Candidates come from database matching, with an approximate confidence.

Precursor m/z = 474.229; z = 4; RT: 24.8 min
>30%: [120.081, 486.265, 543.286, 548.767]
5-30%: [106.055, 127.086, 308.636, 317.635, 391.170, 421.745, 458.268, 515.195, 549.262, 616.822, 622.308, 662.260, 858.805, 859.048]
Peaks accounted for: {"458.268": "y4", "421.745": "y7++", "486.265": "y8++", "543.286": "y9++", "616.822": "y10++", "515.195": "b4", "662.260": "b5", "120.081": "Imm-F"}
Call: TEHM(+15.99)FFNEDRIPSVR 90%
Chemical formula: C82H124N24O26S; Backbone bonds with an ion: 6 of 14; Protein match: Pyruvate, phosphate dikinase (CPZ25_001755, A0A4V1GLK3); Taxon: Eubacterium maltosivorans; Measured neutral mass: 1892.887 Da; Order taken from the database: T1-M4, D9-I11, P12-R15

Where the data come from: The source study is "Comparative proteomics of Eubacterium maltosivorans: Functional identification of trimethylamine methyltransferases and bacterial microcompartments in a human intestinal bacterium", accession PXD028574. Organism of origin: Eubacterium maltosivorans. Conditions of this sample: material: cells; medium: basal medium with 2.5 g/L peptone and 2.5 g/L yeast extract; treatment: betaine; dose: 20 mM; time: late exponential phase. Protease: trypsin. Measured on Orbitrap Exploris 480 (HCD).